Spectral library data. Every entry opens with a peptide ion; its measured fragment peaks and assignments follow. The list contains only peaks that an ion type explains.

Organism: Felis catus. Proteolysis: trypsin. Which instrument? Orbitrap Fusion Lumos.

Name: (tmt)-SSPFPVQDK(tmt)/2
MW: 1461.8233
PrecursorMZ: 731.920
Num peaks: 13
120.080 8 immonium F
230.169 100 intact tag
317.201 22 b1
376.275 68 y1
404.232 17 b2
491.301 13 y2
619.357 12 y3
648.352 21 b4
700.424 19 y4-H2O
815.476 37 y5
972.531 13 b7
1059.601 16 y7
1087.561 13 b8
Probability: 99%

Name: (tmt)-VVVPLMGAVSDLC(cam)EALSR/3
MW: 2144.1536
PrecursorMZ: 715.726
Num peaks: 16
102.055 12 immonium E
104.052 33 immonium M
133.043 20 immonium C(cam)
175.118 13 y1
230.169 45 intact tag
262.150 10 y2
301.244 10 a1
428.305 14 b2
527.374 72 b3
735.342 28 y6
737.510 100 b5
848.428 14 y7
963.454 23 y8
996.604 20 b8
1050.487 61 y9
1149.546 18 y10
Probability: 99%